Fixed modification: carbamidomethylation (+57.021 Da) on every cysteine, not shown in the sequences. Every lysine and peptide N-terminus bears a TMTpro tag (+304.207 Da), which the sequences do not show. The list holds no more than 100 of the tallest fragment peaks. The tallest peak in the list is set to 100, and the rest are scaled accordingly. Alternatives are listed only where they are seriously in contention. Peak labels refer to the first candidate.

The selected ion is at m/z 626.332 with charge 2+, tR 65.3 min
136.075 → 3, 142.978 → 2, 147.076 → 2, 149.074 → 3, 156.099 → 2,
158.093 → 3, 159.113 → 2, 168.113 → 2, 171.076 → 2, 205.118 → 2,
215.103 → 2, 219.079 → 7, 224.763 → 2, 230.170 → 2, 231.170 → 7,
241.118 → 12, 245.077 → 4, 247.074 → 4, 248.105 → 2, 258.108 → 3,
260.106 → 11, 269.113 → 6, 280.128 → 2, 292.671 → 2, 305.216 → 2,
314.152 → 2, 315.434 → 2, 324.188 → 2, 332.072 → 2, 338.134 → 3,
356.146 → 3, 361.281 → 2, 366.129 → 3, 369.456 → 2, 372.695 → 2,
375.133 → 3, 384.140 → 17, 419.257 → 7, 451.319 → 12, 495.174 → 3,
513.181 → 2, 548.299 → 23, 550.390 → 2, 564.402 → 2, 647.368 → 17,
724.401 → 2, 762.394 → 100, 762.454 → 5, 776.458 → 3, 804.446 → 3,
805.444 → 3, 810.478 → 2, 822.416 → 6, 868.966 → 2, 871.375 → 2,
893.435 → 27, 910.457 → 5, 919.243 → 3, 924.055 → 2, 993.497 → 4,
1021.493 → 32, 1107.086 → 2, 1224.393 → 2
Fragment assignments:
b4	762.39
b6	1021.49
b5	893.44
b2	548.30
b3	647.37
internal MQ	260.11
y2	231.17
internal DM-CO	219.08
b1	419.26
a6	993.50
internal DM	247.07
internal DMQ	375.13
internal VD	215.10
tag ion	305.22
Sequences that fit:
1) NEVDMQVL [98%]
Formula: C47[13C]7H91N11[15N]2O18S | Intensity explained: 60% | From protein: Glutamine--tRNA ligase (Qars1, Q8BML9) | Location: 167-174 | Observed mass: 1250.649 Da | Residues the ladder does not order: V7-L8

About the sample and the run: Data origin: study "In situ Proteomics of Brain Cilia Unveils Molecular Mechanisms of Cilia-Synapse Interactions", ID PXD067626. Species: Mus musculus. Experimental condition: extract: streptavidin-enriched biotinylated proteins; fraction: fraction 1. Protein digestion was performed with trypsin. MS/MS fragmentation: HCD.